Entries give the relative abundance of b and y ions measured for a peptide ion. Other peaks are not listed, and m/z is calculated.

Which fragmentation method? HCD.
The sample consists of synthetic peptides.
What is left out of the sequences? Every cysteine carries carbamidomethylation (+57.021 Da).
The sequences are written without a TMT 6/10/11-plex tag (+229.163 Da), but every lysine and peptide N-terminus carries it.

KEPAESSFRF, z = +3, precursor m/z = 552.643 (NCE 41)
(166.086,10%) "y1"
(294.218,25%) "b1^2"
(322.187,16%) "y2"
(358.739,70%) "b2^2"
(407.265,21%) "b3^2"
(442.784,34%) "b4^2"
(469.256,9%) "y3"
(507.305,80%) "b5^2"
(550.821,66%) "b6^2"
(556.288,9%) "y4"
(587.428,10%) "b1"
(594.337,56%) "b7^2"
(643.320,40%) "y5"
(667.871,28%) "b8^2"
(716.471,10%) "b2"
(772.362,12%) "y6"
(843.400,18%) "y7"
(940.452,100%) "y8"
(1069.495,18%) "y9"

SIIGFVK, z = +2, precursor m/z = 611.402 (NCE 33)
(317.202,59%) "b1"
(376.276,61%) "y1"
(430.286,90%) "b2"
(453.305,3%) "y6^2"
(475.344,25%) "y2"
(543.370,72%) "b3"
(600.392,27%) "b4"
(622.413,24%) "y3"
(679.434,100%) "y4"
(747.460,34%) "b5"
(792.518,76%) "y5"
(846.529,28%) "b6"
(905.602,22%) "y6"

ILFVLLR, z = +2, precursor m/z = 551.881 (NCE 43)
(175.119,100%) "y1"
(288.203,10%) "y2"
(343.254,38%) "b1"
(401.287,10%) "y3"
(456.338,49%) "b2"
(500.355,6%) "y4"
(603.407,88%) "b3"
(647.424,13%) "y5"
(702.475,67%) "b4"
(760.508,25%) "y6"
(815.559,19%) "b5"

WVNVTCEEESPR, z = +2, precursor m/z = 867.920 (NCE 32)
(175.119,23%) "y1"
(272.172,21%) "y2"
(359.204,53%) "y3"
(416.250,100%) "b1"
(488.246,37%) "y4"
(515.318,58%) "b2"
(617.289,31%) "y5"
(629.361,41%) "b3"
(728.429,38%) "b4"
(746.332,6%) "y6"
(829.477,27%) "b5"
(906.362,15%) "y7"
(989.508,9%) "b6"
(1007.410,42%) "y8"
(1106.478,20%) "y9"
(1118.550,29%) "b7"
(1220.521,76%) "y10"
(1247.593,29%) "b8"
(1319.590,83%) "y11"
(1376.635,36%) "b9"
(1463.667,22%) "b10"
(1560.720,8%) "b11"

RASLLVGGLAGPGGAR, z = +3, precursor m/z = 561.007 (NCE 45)
(175.119,79%) "y1"
(193.639,11%) "b1^2"
(229.130,45%) "y5^2"
(229.158,7%) "b2^2"
(246.156,5%) "y2"
(257.640,3%) "y6^2"
(272.674,57%) "b3^2"
(303.178,9%) "y3"
(329.216,39%) "b4^2"
(360.199,48%) "y4"
(385.758,60%) "b5^2"
(386.271,32%) "b1"
(435.292,21%) "b6^2"
(457.252,44%) "y5"
(457.308,4%) "b2"
(463.803,39%) "b7^2"
(492.314,60%) "b8^2"
(514.273,88%) "y6"
(544.340,25%) "b3"
(548.856,16%) "b9^2"
(584.374,8%) "b10^2"
(585.310,89%) "y7"
(612.885,7%) "b11^2"
(657.424,72%) "b4"
(698.394,12%) "y8"
(755.416,20%) "y9"
(770.509,54%) "b5"
(812.437,100%) "y10"
(911.506,31%) "y11"
(926.598,11%) "b7"
(983.620,46%) "b8"
(1024.590,6%) "y12"
(1096.704,4%) "b9"
(1224.706,3%) "y14"

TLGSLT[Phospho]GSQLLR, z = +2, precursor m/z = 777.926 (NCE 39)
(175.119,100%) "y1"
(288.203,11%) "y2"
(331.218,88%) "b1"
(401.287,13%) "y3"
(444.302,36%) "b2"
(501.323,28%) "b3"
(588.355,46%) "b4"
(616.378,15%) "y5"
(673.399,49%) "y6"
(701.440,18%) "b5"

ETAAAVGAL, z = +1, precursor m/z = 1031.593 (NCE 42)
(132.102,2%) "y1"
(203.139,2%) "y2"
(359.213,59%) "b1"
(460.260,68%) "b2"
(531.298,99%) "b3"
(602.335,100%) "b4"
(673.372,40%) "b5"
(772.440,5%) "b6"
(829.462,4%) "b7"